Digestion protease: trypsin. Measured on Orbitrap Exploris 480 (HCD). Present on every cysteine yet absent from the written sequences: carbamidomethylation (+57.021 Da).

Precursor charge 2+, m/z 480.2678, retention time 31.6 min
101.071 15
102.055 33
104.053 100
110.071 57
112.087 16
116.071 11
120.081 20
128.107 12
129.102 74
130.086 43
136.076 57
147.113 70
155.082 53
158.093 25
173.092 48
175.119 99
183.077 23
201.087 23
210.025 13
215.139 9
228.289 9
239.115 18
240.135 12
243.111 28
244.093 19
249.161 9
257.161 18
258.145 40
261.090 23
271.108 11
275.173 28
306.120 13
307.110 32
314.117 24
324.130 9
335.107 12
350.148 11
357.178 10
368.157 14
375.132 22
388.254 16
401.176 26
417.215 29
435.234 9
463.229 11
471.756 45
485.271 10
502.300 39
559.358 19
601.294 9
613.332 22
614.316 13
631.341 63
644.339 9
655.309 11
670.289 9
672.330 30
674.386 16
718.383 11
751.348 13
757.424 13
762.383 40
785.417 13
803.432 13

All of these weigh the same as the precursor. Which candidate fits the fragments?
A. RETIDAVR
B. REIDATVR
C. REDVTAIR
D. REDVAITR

C - REDVTAIR. b and y ions matched: 4 for A, 4 for B, 8 for C and 6 for D.

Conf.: high, 99%
Peak labels:
175.119 → y1
471.756 → parent-NH3^2
102.055 → immonium E
672.330 → b6
401.176 → b3
158.093 → y1-NH3
559.358 → y5
674.386 → y6
112.087 → immonium R-NH3
757.424 → a7
785.417 → b7
803.432 → y7
655.309 → b6-NH3
644.339 → a6
601.294 → b5